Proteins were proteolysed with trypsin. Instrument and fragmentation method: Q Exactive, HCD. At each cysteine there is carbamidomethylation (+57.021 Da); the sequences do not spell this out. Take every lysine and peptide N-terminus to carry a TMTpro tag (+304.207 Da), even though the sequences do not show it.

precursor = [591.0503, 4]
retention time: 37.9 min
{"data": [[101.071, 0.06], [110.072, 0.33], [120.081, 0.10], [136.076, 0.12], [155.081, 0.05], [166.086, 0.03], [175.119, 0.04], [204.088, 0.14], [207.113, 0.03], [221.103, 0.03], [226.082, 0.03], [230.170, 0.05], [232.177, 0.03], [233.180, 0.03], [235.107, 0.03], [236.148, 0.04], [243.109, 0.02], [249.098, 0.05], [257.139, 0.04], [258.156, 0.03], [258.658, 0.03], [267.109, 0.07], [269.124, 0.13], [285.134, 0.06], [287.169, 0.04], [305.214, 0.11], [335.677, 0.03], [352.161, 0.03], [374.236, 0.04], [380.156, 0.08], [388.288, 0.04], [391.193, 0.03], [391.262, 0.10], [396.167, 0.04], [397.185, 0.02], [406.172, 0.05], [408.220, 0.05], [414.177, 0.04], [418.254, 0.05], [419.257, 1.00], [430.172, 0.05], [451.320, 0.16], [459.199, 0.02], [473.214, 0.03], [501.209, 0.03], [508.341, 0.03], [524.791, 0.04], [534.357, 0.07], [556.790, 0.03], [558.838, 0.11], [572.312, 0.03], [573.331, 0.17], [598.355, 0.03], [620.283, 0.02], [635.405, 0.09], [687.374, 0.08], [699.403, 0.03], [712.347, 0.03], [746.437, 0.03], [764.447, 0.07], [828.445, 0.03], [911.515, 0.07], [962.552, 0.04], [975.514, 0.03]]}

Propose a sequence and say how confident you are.
- NPGNQAAYEHFETM(+15.99)K, high

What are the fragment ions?
451.320 (y1) | 598.355 (y2) | 699.403 (y3) | 828.445 (y4) | 975.514 (y5) | 556.790 (y6^2) | 419.257 (b1) | 573.331 (b3) | 687.374 (b4) | 534.357 (y2-CH4SO) | 635.405 (y3-CH4SO) | 764.447 (y4-CH4SO) | 911.515 (y5-CH4SO) | 524.791 (y6-CH4SO^2) | 391.262 (a1) | 155.081 (int PG) | 207.113 (int AY-CO) | 235.107 (int AY) | 243.109 (int NQ) | 249.098 (int EH-H2O) | 257.139 (int HF-CO) | 267.109 (int EH) | 269.124 (int PGN) | 285.134 (int HF) | 396.167 (int EHF-H2O) | 397.185 (int PGNQ) | 414.177 (int EHF) | 430.172 (int YEH) | 501.209 (int AYEH) | 101.071 (Q immonium) | 110.072 (H immonium) | 120.081 (F immonium) | 136.076 (Y immonium) | 305.214 (tag ion)